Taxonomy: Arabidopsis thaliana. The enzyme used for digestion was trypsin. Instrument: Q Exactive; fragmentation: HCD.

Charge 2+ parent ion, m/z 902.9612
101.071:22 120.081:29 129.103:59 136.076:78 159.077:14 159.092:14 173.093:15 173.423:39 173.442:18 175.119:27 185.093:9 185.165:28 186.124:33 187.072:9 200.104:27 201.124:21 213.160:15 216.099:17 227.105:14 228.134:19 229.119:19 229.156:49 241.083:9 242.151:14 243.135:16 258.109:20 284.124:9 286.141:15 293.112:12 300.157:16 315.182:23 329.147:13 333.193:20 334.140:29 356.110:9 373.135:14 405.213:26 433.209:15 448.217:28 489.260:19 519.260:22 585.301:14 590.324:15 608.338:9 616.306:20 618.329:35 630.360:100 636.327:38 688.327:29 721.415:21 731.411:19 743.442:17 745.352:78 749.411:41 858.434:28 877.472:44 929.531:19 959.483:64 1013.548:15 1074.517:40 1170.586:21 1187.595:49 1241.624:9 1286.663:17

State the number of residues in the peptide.
17 residues long.

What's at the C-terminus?
That is arginine (R).

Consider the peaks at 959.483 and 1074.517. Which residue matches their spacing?
Difference 115.034, in line with aspartate (D) (residue mass 115.027).

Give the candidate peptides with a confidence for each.
GKFDAVLDTIGGPETER - 99%

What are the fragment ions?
[(175.119, "y1 +R"), (405.213, "y3 +TE"), (688.327, "y6 +GPE"), (745.352, "y7 +G"), (858.434, "y8 +I"), (959.483, "y9 +T"), (1074.517, "y10 +D"), (1187.595, "y11 +L"), (1286.663, "y12 +V"), (186.124, "b2 +GK"), (333.193, "b3 +F"), (448.217, "b4 +D"), (519.260, "b5 +A"), (618.329, "b6 +V"), (731.411, "b7 +L"), (585.301, "y11-H2O(2+)"), (315.182, "b3-H2O"), (228.134, "int(IGG)"), (284.124, "int(GPE)"), (286.141, "int(DAV)"), (334.140, "int(FDA)"), (433.209, "int(FDAV)"), (120.081, "immonium F")]

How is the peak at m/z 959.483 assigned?
The ion y9 gives the peak at m/z 959.483; it corresponds to the last 9 residues (TIGGPETER), charge 1+.